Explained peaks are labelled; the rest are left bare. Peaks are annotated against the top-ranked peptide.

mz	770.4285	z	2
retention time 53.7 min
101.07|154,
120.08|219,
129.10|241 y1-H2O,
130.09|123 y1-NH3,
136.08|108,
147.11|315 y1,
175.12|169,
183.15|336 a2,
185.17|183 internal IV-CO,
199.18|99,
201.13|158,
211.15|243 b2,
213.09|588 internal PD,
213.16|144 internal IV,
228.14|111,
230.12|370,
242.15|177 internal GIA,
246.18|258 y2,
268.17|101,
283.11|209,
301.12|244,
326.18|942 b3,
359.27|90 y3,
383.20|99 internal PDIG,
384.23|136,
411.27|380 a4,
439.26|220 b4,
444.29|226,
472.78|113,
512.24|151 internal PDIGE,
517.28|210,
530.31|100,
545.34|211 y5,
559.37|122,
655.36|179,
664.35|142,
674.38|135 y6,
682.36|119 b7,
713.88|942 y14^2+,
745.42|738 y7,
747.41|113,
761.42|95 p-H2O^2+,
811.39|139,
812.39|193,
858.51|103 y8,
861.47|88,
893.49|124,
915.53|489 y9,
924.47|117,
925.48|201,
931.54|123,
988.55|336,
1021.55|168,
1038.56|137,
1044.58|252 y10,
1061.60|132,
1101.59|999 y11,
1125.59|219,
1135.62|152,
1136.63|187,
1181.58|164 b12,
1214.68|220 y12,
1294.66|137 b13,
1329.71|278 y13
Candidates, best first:
1. LPDIGEGIAEGEIVK	0.99
Theoretical neutral mass: 1538.8192 Da
Precursor error: +15.1 ppm
Intensity explained: 63%
Bond coverage: 13 of 14
Residues the ladder does not order: G11-E12

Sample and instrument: Sample conditions: material: bacterial cells; medium: meat simulation medium; time: exponential growth phase. The peptides result from digestion with trypsin. Spectra from Q Exactive HF-X, fragmentation method HCD.